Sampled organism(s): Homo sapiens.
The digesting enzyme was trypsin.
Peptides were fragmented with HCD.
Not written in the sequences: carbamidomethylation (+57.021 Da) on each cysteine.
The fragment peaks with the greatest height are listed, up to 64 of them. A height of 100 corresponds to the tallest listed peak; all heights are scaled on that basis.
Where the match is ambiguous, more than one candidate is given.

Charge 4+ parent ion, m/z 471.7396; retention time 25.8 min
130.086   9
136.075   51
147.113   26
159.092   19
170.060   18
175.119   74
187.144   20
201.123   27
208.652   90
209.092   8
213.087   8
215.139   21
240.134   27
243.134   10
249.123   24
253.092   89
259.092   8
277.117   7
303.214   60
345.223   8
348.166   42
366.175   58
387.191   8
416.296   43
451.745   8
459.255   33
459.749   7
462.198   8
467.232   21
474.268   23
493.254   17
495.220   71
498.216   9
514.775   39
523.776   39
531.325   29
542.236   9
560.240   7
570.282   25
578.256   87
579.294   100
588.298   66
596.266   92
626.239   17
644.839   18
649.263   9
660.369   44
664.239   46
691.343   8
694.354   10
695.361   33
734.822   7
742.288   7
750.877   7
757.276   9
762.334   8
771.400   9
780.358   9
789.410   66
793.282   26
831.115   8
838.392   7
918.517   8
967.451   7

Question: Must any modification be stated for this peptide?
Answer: Modifications to report: none.

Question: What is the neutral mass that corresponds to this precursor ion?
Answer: Taking the proton mass 1.00728 off the m/z and then multiplying by 4 gives 1882.929 Da.

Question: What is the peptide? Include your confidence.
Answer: HDIETIEEKEEDLKR - 99%

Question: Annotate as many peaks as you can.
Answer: 175.119 is y1 | 187.144 is int(TI-CO) | 208.652 is y3²⁺ | 215.139 is int(TI) | 243.134 is int(IE) | 253.092 is b2 | 259.092 is int(EE) | 303.214 is y2 | 348.166 is b3-H2O | 366.175 is b3 | 416.296 is y3 | 459.255 is y7²⁺ | 467.232 is precursor-H2O⁴⁺ | 495.220 is b4 | 514.775 is y8-H2O²⁺ | 523.776 is y8²⁺ | 531.325 is y4 | 578.256 is b5-H2O | 579.294 is y9-H2O²⁺ | 588.298 is y9²⁺ | 596.266 is b5 | 644.839 is y10²⁺ | 660.369 is y5 | 691.343 is b6-H2O | 695.361 is y11²⁺ | 734.822 is b12²⁺ | 750.877 is y12-H2O²⁺ | 771.400 is y6-H2O | 789.410 is y6 | 838.392 is b7

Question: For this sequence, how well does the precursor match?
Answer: The calculated m/z comes out at 471.7391, for an error of +1.1 ppm.

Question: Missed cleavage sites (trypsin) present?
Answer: 2 left uncut: after K9 and K14.

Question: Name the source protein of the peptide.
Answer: RNA polymerase II elongation factor ELL2 (ELL2, O00472), residues 478 to 492.

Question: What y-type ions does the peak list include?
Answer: y1, y2, y3, y4, y5, y6, y7, y8, y9, y10 and y11.